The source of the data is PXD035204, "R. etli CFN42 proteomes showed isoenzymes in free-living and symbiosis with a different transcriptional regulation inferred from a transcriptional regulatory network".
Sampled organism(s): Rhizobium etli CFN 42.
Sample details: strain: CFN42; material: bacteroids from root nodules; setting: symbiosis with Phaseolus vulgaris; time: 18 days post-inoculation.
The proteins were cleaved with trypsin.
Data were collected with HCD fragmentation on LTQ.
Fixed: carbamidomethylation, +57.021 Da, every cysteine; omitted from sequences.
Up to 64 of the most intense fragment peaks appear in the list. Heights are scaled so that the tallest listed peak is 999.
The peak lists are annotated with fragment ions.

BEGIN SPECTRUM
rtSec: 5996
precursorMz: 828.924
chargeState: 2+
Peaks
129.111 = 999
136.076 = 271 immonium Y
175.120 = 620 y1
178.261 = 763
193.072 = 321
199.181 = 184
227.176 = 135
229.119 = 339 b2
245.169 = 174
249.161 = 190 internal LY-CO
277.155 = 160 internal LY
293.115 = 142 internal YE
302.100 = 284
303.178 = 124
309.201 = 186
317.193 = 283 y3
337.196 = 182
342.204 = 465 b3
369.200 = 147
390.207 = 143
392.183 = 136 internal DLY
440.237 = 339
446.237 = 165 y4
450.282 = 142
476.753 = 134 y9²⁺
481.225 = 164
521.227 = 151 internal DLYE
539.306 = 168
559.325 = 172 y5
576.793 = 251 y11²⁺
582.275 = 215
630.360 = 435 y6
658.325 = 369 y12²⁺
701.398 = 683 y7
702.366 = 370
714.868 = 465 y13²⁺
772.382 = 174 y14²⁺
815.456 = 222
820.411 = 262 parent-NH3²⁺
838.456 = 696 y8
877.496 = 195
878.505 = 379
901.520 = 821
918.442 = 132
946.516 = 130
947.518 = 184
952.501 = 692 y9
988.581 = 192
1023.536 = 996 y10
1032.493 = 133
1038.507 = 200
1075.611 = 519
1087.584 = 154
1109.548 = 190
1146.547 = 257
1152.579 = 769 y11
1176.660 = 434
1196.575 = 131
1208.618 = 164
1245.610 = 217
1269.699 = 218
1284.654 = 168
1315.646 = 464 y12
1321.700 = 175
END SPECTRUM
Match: LDLYEANHAALEAAR - near certain
Modifications: none; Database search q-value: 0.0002; Protein match: Probable rRNA (Guanine-N2-)-methyltransferase, small subunit protein (RHE_CH00110, Q2KE01); Residues: 222-236; Taxon: Rhizobium etli; Order not fixed by the main ion series: none